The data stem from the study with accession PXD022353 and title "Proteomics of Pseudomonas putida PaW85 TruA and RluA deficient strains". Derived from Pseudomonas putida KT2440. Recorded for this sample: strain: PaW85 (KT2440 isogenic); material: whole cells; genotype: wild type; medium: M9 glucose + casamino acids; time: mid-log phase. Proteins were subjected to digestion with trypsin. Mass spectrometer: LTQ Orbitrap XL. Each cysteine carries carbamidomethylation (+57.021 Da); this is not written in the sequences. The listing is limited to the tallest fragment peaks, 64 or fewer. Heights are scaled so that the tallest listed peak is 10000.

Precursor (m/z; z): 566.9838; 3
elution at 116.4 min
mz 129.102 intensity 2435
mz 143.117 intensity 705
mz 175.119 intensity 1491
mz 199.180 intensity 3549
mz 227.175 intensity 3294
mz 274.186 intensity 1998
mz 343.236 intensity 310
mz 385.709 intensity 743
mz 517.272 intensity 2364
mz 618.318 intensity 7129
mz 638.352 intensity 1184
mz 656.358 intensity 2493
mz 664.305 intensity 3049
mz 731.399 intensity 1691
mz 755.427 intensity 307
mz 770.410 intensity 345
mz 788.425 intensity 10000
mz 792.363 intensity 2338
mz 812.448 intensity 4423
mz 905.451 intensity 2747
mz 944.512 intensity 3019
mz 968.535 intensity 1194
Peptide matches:
  KITPDTVGVGLTNEVR (confident, 99%)
Modified residues: none
Elemental formula: C73H127N21O25
Calculated mass: 1697.9312 Da
Share of listed intensity explained: 68%
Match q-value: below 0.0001
Precursor neutral mass: 1697.930 Da
Order taken from the database: K1-T3, P4-T6, N13-E14
Ions assigned: 175.119 is y1 | 274.186 is y2 | 517.272 is y4 | 618.318 is y5 | 731.399 is y6 | 788.425 is y7 | 944.512 is y9 | 343.236 is b3 | 656.358 is b6 | 755.427 is b7 | 812.448 is b8 | 968.535 is b10 | 770.410 is y7-18 | 385.709 is y7-18^2+ | 638.352 is b6-18